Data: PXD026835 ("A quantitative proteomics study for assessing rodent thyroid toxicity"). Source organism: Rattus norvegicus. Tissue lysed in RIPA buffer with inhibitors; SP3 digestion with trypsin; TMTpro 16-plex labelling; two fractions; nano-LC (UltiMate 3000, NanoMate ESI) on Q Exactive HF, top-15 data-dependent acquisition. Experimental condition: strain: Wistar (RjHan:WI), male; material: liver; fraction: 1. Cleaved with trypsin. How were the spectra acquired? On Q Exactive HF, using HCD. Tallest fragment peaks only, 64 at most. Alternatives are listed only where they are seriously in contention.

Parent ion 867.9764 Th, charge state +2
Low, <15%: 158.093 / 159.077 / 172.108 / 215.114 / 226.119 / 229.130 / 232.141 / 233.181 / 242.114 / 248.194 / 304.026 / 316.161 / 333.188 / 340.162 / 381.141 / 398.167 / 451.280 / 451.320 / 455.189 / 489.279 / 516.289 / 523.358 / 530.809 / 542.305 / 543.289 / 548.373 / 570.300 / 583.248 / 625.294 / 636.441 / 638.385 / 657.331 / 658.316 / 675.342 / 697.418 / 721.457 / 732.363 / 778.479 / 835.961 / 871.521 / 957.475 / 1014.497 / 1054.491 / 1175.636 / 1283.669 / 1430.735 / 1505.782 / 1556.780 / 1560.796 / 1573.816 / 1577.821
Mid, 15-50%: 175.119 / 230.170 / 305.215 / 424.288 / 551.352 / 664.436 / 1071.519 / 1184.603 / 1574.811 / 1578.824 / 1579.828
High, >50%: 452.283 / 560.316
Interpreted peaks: 175.119 y1 +R, 232.141 y2 +G, 333.188 y3 +T, 489.279 y5 +GV, 560.316 y6 +A, 675.342 y7 +D, 732.363 y8 +G, 957.475 y10 +PQ, 1014.497 y11 +G, 1071.519 y12 +G, 1184.603 y13 +I, 1283.669 y14 +V, 452.283 b1 +[TMTpro]-F, 551.352 b2 +V, 664.436 b3 +I, 721.457 b4 +G, 778.479 b5 +G, 1175.636 b9, 158.093 y1-NH3, 215.114 y2-NH3, 316.161 y3-NH3, 542.305 y6-H2O, 543.289 y6-NH3, 657.331 y7-H2O, 658.316 y7-NH3, 1054.491 y12-NH3, 424.288 a1, 523.358 a2, 636.441 a3, 159.077 internal TG, 226.119 internal PQ, 340.162 internal GGPQ, 398.167 internal PQGD, 305.215 tag ion
Peptide candidates: {"[TMTpro]-FVIGGPQGDAGVTGR": "99%"}
PTMs: a TMTpro tag on the N-terminus
Calculated mass: 1733.9385 Da
Bond coverage: 12 of 14
Protein match: S-adenosylmethionine synthase isoform type-1 (Mat1a, P13444)
Residues: 251-265
Observed mass: 1733.938 Da